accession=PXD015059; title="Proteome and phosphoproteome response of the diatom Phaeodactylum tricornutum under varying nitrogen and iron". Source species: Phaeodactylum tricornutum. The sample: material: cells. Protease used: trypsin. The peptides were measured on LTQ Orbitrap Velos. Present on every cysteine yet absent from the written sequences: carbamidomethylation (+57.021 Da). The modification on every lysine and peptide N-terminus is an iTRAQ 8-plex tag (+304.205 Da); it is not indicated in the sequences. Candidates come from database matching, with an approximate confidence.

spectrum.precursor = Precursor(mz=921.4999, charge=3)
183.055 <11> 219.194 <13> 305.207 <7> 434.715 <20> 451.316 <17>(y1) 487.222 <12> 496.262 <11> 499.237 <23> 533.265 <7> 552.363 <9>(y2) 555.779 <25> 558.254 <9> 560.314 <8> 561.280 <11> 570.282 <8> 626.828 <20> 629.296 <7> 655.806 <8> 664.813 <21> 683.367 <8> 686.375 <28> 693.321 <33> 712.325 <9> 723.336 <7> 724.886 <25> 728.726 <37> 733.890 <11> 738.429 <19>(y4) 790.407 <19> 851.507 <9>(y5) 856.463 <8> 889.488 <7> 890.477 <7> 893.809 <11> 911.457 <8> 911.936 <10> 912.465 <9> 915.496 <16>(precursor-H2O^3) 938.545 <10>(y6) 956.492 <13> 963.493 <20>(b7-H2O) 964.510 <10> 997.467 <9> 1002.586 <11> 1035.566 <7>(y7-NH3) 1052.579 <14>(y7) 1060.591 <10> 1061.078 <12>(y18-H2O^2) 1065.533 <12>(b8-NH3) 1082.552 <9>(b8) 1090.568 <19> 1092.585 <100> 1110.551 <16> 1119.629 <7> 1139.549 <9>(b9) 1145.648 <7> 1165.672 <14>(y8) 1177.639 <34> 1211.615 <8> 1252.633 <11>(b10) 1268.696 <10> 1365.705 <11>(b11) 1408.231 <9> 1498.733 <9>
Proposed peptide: FGDTAANTGILTMLNSLDATK
Posterior probability: 99%
Modifications: only the fixed ones
Chemical formula: C106[13C]14H200N30[15N]2O39S
Monoisotopic mass: 2761.4782 Da
Precursor mass error: -0.1 ppm
Intensity explained: 21%
Backbone bonds with an ion: 11 of 20
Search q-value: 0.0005
Species: Phaeodactylum tricornutum
Measured neutral mass: 2761.478 Da